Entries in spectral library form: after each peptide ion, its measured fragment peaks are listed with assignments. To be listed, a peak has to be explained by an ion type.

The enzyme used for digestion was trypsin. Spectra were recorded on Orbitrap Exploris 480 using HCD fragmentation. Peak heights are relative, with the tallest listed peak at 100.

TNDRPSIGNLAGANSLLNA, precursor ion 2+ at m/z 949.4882
  173.128/5 (int(SI-28))
  183.113/5 (int(SI-18))
  184.072/4 (int(NS-18))
  186.087/7 (y2-18)
  187.071/18 (y2-17)
  200.139/5 (int(NL-28))
  201.123/11 (int(SI))
  202.082/16 (int(NS))
  204.098/41 (y2)
  216.098/5 (b2)
  227.175/5 (int(LL))
  228.134/25 (int(NL))
  243.109/6 (int(GAN))
  255.109/6 (int(ANS-18))
  273.119/4 (int(ANS))
  285.156/5 (int(IGN))
  297.154/6 (int(NSL-18))
  300.155/10 (y3-17)
  314.145/6 (int(AGAN))
  315.166/14 (int(NSL))
  317.181/23 (y3)
  330.140/13 (int(GANS))
  356.193/5 (int(GNLA))
  428.249/9 (int(NSLL))
  469.241/5 (int(PSIGN))
  478.232/6 (b9^2)
  487.224/27 (b4)
  534.774/18 (b10^2)
  570.293/15 (b11^2)
  589.797/6 (b12-18^2)
  590.292/8 (b12-17^2)
  598.803/24 (b12^2)
  625.315/6 (b13-18^2)
  625.813/10 (b13-17^2)
  634.323/21 (b13^2)
  671.307/9 (b6)
  682.336/5 (b14-18^2)
  691.343/15 (b14^2)
  725.854/73 (b15-18^2)
  734.859/98 (b15^2)
  741.386/4 (y8-18)
  742.372/6 (y8-17)
  756.400/12 (a7)
  782.396/19 (b16-18^2)
  782.892/20 (b16-17^2)
  784.393/28 (b7)
  791.402/15 (b16^2)
  830.431/6 (y9)
  838.936/5 (b17-18^2)
  839.432/7 (b17-17^2)
  841.413/9 (b8)
  847.946/8 (b17^2)
  896.456/5 (b18-17^2)
  940.487/6 (p-18^2)
  955.457/33 (b9)
  1040.546/22 (a10)
  1068.541/53 (b10)
  1111.585/19 (a11)
  1122.546/5 (b11-17)
  1139.578/100 (b11)
  1196.599/33 (b12)
  1239.644/17 (a13)
  1267.637/65 (b13)
  1381.681/35 (b14)
  1411.748/4 (y15)
  1440.722/6 (a15)
  1450.701/11 (b15-18)
  1468.710/27 (b15)
  1553.801/23 (a16)
  1564.776/5 (b16-17)
  1581.797/48 (b16)
  1666.882/10 (a17)
  1694.875/23 (b17)
Confidence in the match: near certain, 99%

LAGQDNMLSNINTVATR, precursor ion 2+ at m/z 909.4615
  157.133/6 (a2)
  175.119/12 (y1)
  185.128/11 (b2)
  242.149/5 (b3)
  276.165/10 (y2)
  301.114/4 (int(GQD))
  347.203/24 (y3)
  361.117/4 (int(DNM))
  446.272/8 (y4)
  485.233/6 (b5)
  547.318/8 (y5)
  582.250/8 (b6-17)
  661.364/29 (y6)
  713.293/13 (b7-17)
  730.319/7 (b7)
  774.446/12 (y7)
  888.488/28 (y8)
  900.454/9 (p-18^2)
  975.519/100 (y9)
  1071.588/7 (y10-17)
  1088.604/71 (y10)
  1219.647/23 (y11)
  1333.685/17 (y12)
  1448.715/28 (y13)
Confidence in the match: near certain, 99%

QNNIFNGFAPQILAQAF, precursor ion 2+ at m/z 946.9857
  120.081/100 (immonium F)
  166.086/29 (y1)
  237.124/13 (y2)
  243.110/22 (b2)
  271.140/24 (int(AQA))
  297.155/19 (int(APQ))
  313.187/27 (int(LAQ))
  339.202/62 (int(PQI))
  340.125/26 (b3-17)
  342.177/11 (int(NNI))
  347.170/34 (y3-18)
  348.153/12 (y3-17)
  357.151/28 (b3)
  365.183/11 (y3)
  384.223/8 (int(LAQA))
  410.242/11 (int(APQI))
  442.238/11 (a4)
  452.228/9 (b4-18)
  452.286/34 (int(PQIL))
  453.210/16 (b4-17)
  470.235/27 (b4)
  523.323/27 (int(PQILA))
  600.277/14 (b5-17)
  617.302/17 (b5)
  651.384/22 (int(PQILAQ))
  714.323/12 (b6-17)
  771.344/24 (b7-17)
  788.367/9 (b7)
  870.475/7 (y8-17)
  887.494/15 (y8)
  918.412/23 (b8-17)
  935.433/17 (b8)
  988.452/14 (b9-18)
  989.446/46 (b9-17)
  1006.476/59 (b9)
  1231.583/28 (b11)
  1327.649/10 (b12-17)
Confidence in the match: near certain, 99%

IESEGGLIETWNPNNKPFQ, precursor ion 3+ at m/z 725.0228
  120.081/19 (immonium F)
  129.066/5 (y1-18)
  130.050/18 (y1-17)
  147.076/28 (y1)
  159.091/99 (immonium W)
  184.108/8 (int(NP-28))
  212.102/14 (int(NP))
  215.139/42 (a2)
  217.082/7 (int(ES))
  217.134/10 (int(PF-28))
  228.134/7 (int(GGL))
  229.093/5 (int(NN))
  243.133/43 (b2)
  243.146/8 (int(NK))
  245.129/12 (int(PF))
  260.140/8 (int(TW-28))
  288.134/13 (int(TW))
  294.144/7 (y2)
  301.129/8 (int(WN))
  312.156/5 (b3-18)
  326.145/15 (int(NPN))
  330.165/7 (b3)
  331.123/5 (int(SEGG))
  341.218/6 (int(GGLI))
  357.179/9 (int(EGGL))
  391.197/31 (y3)
  402.177/6 (int(TWN))
  414.206/7 (y7-17^2)
  422.718/37 (y7^2)
  454.240/47 (int(PNNK))
  519.291/11 (y4)
  555.241/13 (b6-18)
  573.251/13 (b6)
  633.337/13 (y5)
  658.340/9 (a7)
  668.323/12 (b7-18)
  686.334/31 (b7)
  698.364/13 (int(PNNKPF))
  747.376/14 (y6)
  771.424/5 (a8)
  799.415/11 (b8)
  827.403/13 (y7-17)
  844.429/100 (y7)
  928.458/5 (b9)
  941.451/8 (y8-17)
  958.472/21 (y8)
  1011.504/13 (b10-18)
  1029.511/7 (b10)
  1144.551/8 (y9)
Confidence in the match: near certain, 99%